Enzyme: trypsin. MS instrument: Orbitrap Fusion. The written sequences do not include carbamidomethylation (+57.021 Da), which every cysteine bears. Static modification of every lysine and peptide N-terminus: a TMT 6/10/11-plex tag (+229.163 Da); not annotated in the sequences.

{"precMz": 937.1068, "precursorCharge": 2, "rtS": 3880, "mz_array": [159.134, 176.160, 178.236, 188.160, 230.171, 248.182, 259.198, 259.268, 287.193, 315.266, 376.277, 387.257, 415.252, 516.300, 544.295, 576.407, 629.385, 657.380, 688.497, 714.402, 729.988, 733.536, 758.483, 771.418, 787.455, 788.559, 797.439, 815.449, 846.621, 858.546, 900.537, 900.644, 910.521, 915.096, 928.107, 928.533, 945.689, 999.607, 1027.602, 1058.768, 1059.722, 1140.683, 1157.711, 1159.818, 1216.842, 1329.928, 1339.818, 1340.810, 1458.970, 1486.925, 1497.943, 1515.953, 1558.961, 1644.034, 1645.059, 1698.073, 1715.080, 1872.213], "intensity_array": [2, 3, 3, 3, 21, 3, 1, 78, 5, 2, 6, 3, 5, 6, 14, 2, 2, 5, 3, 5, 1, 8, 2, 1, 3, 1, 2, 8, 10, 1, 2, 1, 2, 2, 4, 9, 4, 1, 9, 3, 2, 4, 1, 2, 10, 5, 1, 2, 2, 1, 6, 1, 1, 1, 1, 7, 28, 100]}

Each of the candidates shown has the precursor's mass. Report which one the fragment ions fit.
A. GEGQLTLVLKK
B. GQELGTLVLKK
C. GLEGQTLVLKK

B. Ion matches (b and y): 13 for A, 20 for B and 13 for C.

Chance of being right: 0.99
Explained peaks: intact tag = 230.171 | a1 = 259.198 | b1 = 287.193 | y1 = 376.277 | a2 = 387.257 | b2 = 415.252 | a3 = 516.300 | b3 = 544.295 | a4 = 629.385 | b4 = 657.380 | b5 = 714.402 | y9++ = 729.988 | y2 = 733.536 | a6 = 787.455 | b6-H2O = 797.439 | b6 = 815.449 | y3 = 846.621 | a7 = 900.537 | b7-H2O = 910.521 | prec-H2O++ = 928.107 | b7 = 928.533 | y4 = 945.689 | a8 = 999.607 | b8 = 1027.602 | y5 = 1058.768 | b9 = 1140.683 | y6 = 1159.818 | y7 = 1216.842 | y8 = 1329.928 | y9 = 1458.970 | b10 = 1497.943